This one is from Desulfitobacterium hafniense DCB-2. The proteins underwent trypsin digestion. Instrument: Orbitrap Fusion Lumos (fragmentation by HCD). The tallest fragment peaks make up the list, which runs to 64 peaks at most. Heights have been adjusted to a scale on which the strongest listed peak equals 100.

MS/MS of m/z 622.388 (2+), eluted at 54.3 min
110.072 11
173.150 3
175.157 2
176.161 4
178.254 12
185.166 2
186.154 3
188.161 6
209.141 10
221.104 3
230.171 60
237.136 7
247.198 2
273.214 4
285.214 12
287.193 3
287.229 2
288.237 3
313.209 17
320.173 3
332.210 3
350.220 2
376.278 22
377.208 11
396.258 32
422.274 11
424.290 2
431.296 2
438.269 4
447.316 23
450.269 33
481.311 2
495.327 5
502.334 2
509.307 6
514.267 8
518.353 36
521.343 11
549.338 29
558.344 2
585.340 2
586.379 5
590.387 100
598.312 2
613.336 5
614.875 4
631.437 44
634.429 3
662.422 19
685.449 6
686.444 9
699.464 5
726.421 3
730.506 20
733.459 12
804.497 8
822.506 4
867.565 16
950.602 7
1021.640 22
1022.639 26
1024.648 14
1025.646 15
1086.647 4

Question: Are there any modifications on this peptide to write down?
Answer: Yes, it is modified: a TMT 6/10/11-plex tag on the N-terminus, oxidation on M1 and a TMT 6/10/11-plex tag on K7.

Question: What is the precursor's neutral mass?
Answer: 1242.761 Da; that is (m/z − 1.00728) times 2.

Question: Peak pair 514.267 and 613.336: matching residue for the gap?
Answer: Gap of 99.069 observed, consistent with residue mass 99.068 for valine (V).

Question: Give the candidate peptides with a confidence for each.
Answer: {"[TMT6plex]-M[Oxidation]HVIAAK[TMT6plex]": "99%"}

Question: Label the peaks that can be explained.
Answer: 376.278 = y1+, 447.316 = y2+, 518.353 = y3+, 631.437 = y4+, 730.506 = y5+, 867.565 = y6+, 377.208 = b1+, 514.267 = b2+, 613.336 = b3+, 726.421 = b4+, 450.269 = b2-CH4SO+, 549.338 = b3-CH4SO+, 662.422 = b4-CH4SO+, 733.459 = b5-CH4SO+, 804.497 = b6-CH4SO+, 585.340 = a3+, 590.387 = precursor-CH4SO++, 350.220 = internal HVI, 110.072 = imm(H), 230.171 = tag ion